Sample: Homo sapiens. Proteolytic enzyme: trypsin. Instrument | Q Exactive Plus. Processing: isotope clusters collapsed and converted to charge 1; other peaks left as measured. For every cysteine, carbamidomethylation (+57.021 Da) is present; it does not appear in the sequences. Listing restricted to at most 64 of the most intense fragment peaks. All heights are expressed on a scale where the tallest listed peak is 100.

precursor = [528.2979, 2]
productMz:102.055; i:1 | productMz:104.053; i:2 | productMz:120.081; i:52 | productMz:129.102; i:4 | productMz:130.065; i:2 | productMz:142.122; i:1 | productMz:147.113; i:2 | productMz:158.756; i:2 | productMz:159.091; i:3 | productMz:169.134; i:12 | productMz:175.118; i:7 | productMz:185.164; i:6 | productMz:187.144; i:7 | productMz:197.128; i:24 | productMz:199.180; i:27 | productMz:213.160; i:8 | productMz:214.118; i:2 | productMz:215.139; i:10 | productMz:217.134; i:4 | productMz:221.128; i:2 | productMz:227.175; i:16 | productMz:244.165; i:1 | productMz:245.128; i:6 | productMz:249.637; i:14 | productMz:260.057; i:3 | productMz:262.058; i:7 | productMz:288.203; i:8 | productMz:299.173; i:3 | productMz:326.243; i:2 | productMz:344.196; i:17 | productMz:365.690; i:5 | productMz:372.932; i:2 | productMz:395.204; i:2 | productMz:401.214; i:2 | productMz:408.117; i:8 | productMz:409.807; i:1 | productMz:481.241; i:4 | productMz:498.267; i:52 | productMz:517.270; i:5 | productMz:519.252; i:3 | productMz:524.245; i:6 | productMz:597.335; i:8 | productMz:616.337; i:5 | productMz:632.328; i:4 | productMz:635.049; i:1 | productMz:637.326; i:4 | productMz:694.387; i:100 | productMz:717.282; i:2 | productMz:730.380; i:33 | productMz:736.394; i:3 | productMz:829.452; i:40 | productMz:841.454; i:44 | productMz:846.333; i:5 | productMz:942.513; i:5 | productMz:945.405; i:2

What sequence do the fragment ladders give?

The precursor is at m/z 528.2979, its charge is 2+, and its neutral mass is 1054.581 Da.

y series, reading in from the C-terminus, initial value water plus a proton (19.018):
y1 175.118: +156.100 = R
y3 401.214: +226.096 = a gap, perhaps E + P
y4 498.267: +97.053 = P
y5 597.335: +99.068 = V
y6 694.387: +97.052 = P
y7 841.454: +147.067 = F
y8 942.513: +101.059 = T
Mass difference, last y ion to MH+: 113.08 = L/I

Partial sequence: LTFPVP{226.096}R. Any L could be I.

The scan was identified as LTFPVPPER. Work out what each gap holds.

PE weighs 226.095, for the gap of 226.096.
Total: 1054.581 Da calculated, 1054.581 Da from the precursor.

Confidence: 0.99
Annotated peaks: 102.055 E immonium; 120.081 F immonium; 175.118 y1; 187.144 a2; 197.128 b2-18; 215.139 b2; 217.134 FP-28 internal; 245.128 FP internal; 249.637 y4^2; 299.173 y5^2; 344.196 b3-18; 401.214 y3; 481.241 y4-17; 498.267 y4; 597.335 y5; 694.387 y6; 841.454 y7; 942.513 y8